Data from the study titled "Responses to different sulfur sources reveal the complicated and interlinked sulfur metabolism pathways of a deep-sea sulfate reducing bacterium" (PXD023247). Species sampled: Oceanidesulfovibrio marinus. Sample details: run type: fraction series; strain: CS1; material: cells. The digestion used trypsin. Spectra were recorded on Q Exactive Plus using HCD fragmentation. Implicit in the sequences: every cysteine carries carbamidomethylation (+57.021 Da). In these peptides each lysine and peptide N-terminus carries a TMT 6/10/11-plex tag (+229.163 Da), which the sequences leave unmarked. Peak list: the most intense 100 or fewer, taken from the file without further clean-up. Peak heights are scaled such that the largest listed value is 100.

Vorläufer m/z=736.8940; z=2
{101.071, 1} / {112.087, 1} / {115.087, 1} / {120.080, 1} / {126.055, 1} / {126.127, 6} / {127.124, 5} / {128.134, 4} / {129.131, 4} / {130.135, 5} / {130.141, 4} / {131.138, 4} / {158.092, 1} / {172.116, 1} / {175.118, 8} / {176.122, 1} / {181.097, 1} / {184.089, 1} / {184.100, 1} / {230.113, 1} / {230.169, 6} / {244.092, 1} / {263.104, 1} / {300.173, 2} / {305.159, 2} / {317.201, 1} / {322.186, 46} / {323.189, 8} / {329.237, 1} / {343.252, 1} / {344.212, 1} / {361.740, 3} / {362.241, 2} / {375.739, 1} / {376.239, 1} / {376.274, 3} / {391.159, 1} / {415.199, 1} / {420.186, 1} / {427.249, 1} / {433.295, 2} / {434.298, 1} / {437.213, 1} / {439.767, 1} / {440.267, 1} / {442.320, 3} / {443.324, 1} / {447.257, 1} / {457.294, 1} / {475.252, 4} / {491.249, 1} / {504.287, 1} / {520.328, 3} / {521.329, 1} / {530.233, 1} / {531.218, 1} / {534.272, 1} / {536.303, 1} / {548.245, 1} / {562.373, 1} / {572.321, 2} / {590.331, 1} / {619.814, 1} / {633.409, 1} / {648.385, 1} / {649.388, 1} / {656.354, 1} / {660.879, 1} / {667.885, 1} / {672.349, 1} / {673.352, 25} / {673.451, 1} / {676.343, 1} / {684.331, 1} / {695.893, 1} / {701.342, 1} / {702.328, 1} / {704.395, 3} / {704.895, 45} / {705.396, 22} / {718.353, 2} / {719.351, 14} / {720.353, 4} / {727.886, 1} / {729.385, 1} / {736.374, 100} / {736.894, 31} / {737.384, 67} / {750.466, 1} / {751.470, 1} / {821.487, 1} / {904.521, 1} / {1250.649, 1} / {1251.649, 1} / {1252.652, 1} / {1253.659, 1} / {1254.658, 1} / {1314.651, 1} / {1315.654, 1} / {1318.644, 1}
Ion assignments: 376.274: y1; 562.373: y3; 633.409: y4; 821.487: y6; 317.201: b1; 904.521: y7-CH4SO; 704.895: parent-CH4SO 2+; 727.886: parent-H2O 2+; 736.894: parent 2+; 230.169: whole tag; 126.127: reporter; 127.124: reporter; 128.134: reporter; 129.131: reporter; 130.135: reporter; 130.141: reporter; 131.138: reporter; 705.396: parent-CH4SO 2+ isotope
Candidate: SGMM[Oxidation]STASVK [50%] or SGM[Oxidation]MSTASVK [40%]
Positional isomers that this scan does not fully resolve.
Organism: Oceanidesulfovibrio marinus | Precursor neutral mass: 1471.773 Da